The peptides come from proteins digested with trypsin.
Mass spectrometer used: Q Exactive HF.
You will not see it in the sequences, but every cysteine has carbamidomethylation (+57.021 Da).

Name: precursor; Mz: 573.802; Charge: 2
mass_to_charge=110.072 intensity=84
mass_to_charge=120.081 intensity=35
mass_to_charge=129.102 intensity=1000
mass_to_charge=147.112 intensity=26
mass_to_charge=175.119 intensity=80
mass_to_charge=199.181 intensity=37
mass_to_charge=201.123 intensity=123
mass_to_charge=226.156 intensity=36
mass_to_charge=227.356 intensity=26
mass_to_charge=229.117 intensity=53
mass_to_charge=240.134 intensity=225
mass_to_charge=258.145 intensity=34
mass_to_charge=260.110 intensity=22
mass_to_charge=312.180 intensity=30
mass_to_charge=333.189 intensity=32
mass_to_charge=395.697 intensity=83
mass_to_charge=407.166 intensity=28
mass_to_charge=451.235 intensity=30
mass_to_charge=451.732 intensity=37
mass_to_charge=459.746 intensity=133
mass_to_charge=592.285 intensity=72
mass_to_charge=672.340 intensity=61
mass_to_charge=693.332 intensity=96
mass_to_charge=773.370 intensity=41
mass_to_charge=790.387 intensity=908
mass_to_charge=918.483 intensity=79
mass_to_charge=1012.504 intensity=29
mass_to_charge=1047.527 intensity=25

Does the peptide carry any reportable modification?
The answer is no.

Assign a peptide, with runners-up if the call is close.
VEKPTMQASR, probability 99%

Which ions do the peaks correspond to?
175.119  y1 +R
333.189  y3 +AS
592.285  y5 +MQ
693.332  y6 +T
790.387  y7 +P
395.697  y7 2+
918.483  y8 +K
459.746  y8 2+
1047.527  y9 +E
229.117  b2 +VE
773.370  y7-NH3
451.235  y8-NH3 2+
201.123  a2
226.156  int. KP
240.134  int. EK-H2O
258.145  int. EK